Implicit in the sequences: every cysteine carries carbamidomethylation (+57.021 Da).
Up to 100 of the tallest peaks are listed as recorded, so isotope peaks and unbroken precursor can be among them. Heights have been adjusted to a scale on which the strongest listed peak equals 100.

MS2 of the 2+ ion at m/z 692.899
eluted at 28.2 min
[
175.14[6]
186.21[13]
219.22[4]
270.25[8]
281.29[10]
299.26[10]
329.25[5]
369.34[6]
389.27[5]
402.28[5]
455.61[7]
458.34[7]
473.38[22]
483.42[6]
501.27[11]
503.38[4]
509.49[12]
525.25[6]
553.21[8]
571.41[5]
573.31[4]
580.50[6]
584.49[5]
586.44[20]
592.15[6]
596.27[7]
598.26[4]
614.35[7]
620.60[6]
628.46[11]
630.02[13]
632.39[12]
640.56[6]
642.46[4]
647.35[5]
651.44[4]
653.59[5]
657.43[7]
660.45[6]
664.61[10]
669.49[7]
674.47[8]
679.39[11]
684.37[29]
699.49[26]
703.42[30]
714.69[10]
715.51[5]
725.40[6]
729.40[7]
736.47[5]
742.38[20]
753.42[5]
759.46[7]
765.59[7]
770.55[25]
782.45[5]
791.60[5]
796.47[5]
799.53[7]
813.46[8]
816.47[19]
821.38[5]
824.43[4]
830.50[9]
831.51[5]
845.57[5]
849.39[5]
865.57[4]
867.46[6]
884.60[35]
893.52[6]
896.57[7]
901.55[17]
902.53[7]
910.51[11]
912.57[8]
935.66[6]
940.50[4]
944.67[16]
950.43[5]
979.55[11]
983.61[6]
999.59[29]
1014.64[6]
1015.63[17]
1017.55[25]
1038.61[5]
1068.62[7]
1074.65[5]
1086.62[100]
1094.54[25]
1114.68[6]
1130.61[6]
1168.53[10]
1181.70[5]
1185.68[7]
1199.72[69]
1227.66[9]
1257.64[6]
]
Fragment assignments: {"175.14": "y1+", "186.21": "b2+", "281.29": "b3-H2O+", "299.26": "b3+", "369.34": "b4-NH3+", "402.28": "y3+", "473.38": "y4+", "501.27": "b5+", "586.44": "y5+", "598.26": "b6-NH3+", "664.61": "y12++", "699.49": "y6+", "770.55": "y7+", "782.45": "b8-NH3+", "799.53": "b8+", "884.60": "y8+", "912.57": "b9+", "983.61": "b10+", "999.59": "y9+", "1068.62": "y10-H2O+", "1086.62": "y10+", "1181.70": "y11-H2O+", "1199.72": "y11+"}
Sequences that fit:
1. GKLSDNALIAVQR (confidence 99%)
Modified residues: none
Theoretical neutral mass: 1383.7834 Da
Intensity explained: 41%
Bond coverage: 11 of 12
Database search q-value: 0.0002
Precursor neutral mass: 1383.783 Da
Residues whose order the peaks leave open: V11-Q12

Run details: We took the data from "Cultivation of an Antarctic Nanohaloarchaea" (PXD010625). The enzyme used for digestion was trypsin. Spectrometer: Orbitrap Fusion Lumos. The fragment scans are low resolution (about ±0.5 m/z).